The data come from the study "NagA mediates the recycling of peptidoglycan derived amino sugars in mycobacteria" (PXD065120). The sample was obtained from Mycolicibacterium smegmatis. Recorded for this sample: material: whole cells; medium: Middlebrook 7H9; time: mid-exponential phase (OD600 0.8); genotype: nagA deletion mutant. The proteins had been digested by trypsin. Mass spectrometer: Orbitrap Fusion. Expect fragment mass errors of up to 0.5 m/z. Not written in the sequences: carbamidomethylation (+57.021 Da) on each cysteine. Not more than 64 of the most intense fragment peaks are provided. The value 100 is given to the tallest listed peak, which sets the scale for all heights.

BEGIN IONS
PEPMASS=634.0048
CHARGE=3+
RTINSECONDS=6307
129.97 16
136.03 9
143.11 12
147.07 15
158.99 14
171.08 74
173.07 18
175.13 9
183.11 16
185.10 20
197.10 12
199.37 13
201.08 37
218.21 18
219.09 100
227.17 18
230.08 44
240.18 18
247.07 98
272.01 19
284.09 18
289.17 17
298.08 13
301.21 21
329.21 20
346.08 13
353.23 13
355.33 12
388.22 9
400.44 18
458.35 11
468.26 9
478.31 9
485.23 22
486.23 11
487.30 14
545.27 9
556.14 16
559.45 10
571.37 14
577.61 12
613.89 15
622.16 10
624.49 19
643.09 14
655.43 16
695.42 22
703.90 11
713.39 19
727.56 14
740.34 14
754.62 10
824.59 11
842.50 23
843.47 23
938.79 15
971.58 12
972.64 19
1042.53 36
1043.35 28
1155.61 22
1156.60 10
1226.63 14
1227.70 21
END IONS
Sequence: DMVTGAVALAEFAHVVAAK
ID confidence: 99%
Next best: n/a
Modifications: none; Formula: C85H138N22O25S; Share of listed intensity explained: 42%; Cleavages seen: 15 of 18; Organism: Mycolicibacterium smegmatis; Precursor neutral mass: 1898.993 Da
Peak identities: a2 (219.09) | b2 (247.07) | y2-NH3 (201.08) | y10 (1042.53) | y10 iso1 (1043.35) | y8 (842.50) | y7 (695.42) | y11 (1155.61) | y6 (624.49) | y2 (218.21) | y3 (289.17) | y1 (147.07) | y12(2+) (613.89) | y15(2+) (727.56) | y5 (487.30) | y12 (1226.63) | b3 (346.08) | y9 (971.58) | y11 iso1 (1156.60) | y4 (388.22)